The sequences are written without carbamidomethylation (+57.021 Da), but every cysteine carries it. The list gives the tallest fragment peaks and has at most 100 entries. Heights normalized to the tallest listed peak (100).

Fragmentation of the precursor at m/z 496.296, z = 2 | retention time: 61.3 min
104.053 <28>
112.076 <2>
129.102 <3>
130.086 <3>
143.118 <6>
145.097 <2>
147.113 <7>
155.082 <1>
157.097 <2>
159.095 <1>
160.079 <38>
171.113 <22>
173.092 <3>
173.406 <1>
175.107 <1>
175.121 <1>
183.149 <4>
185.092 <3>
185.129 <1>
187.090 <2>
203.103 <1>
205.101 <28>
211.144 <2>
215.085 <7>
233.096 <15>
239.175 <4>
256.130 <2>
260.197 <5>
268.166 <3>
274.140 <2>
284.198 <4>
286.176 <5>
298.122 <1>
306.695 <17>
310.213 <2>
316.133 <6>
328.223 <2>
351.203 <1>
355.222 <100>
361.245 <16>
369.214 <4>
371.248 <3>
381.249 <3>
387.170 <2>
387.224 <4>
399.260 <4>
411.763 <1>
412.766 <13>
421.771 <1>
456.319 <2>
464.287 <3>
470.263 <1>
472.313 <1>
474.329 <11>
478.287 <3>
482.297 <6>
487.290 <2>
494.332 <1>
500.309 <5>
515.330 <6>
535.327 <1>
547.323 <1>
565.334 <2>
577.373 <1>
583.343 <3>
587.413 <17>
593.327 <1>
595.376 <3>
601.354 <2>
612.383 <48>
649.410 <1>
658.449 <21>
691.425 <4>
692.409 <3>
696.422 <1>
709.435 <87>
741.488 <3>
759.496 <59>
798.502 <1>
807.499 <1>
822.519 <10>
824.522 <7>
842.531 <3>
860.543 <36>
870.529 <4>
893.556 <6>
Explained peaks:
104.053	immonium M
129.102	y1-H2O
130.086	y1-NH3
147.113	y1
205.101	a2
215.085	b2-H2O
233.096	b2
256.130	internal TTA-H2O
260.197	y2
268.166	internal TAL-H2O
274.140	internal TTA
286.176	internal TAL
310.213	internal LLT-H2O
316.133	b3-H2O
328.223	internal LLT
361.245	y3
371.248	y7-H2O++
387.170	b4-H2O
387.224	internal TTAL
399.260	internal TALL
421.771	y8-H2O++
456.319	y4-H2O
474.329	y4
487.290	prec-H2O++
587.413	y5
658.449	y6
741.488	y7-H2O
759.496	y7
842.531	y8-H2O
860.543	y8
Call: MTTALLTLK
Conf.: 99%
Modifications: none | Calculated mass: 990.5784 Da | Matched intensity: 40% | Source protein: D-alanyl-D-alanine carboxypeptidase (FEAC_08450, A0A0D8FWD0) | Species: Ferrimicrobium acidiphilum | Neutral mass: 990.577 Da | Residues whose order the peaks leave open: none
Looks chimeric with: VALPPGLGLR [z=2] - b2 171.113, y1 175.121, b3 284.198, b4 381.249, y5 515.330, b6 535.327, y6 612.383, y7 709.435, y8 822.519, y9 893.556

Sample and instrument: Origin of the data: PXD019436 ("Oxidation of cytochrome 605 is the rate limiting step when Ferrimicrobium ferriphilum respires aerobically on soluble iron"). The sample under study is from Ferrimicrobium acidiphilum DSM 19497. Sample details: strain: DSM 19497; material: cells. Proteins were subjected to digestion with trypsin. Note that the data were acquired on Orbitrap Fusion with HCD fragmentation.